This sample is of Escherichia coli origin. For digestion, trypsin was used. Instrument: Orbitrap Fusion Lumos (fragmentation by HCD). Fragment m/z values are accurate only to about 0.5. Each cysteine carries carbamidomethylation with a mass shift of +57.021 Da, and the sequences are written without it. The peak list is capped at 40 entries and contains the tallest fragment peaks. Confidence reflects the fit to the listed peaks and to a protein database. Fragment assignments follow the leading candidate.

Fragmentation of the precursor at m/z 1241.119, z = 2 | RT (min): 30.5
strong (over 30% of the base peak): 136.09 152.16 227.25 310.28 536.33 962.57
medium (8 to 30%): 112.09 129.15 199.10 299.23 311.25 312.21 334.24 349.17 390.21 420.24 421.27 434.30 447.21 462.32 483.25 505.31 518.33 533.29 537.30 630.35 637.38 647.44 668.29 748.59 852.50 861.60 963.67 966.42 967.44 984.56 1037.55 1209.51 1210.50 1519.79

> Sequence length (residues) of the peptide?
23 amino acid residues.

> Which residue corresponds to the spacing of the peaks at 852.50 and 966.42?
Difference 113.92, in line with asparagine (N) (residue mass 114.04).

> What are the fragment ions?
y2 +YK 310.28
y4 +PE 536.33
y5 +T 637.38
y7 +SQ 852.50
y8 +N 966.42
y9 +A 1037.55
y11 +GD 1209.51
y14 +PNV 1519.79
b3 +KGY 349.17
b4 +I 462.32
b5 +A 533.29
b6 +N 647.44
b7 +T 748.59
b8 +L 861.60
b9 +T 962.57
y1-H2O 129.15
y4-H2O 518.33
b6-NH3 630.35
a4 434.30
a5 505.31
imm(Y) 136.09
y4 isotope 537.30
b9 isotope 963.67

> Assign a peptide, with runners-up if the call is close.
KGYIANTLTPNVGDANSQTPEYK [99%]

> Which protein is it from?
Formate dehydrogenase, nitrate-inducible, major subunit (fdnG, P24183), residues 984 to 1006.

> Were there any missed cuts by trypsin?
The number of missed sites is 1: after K1.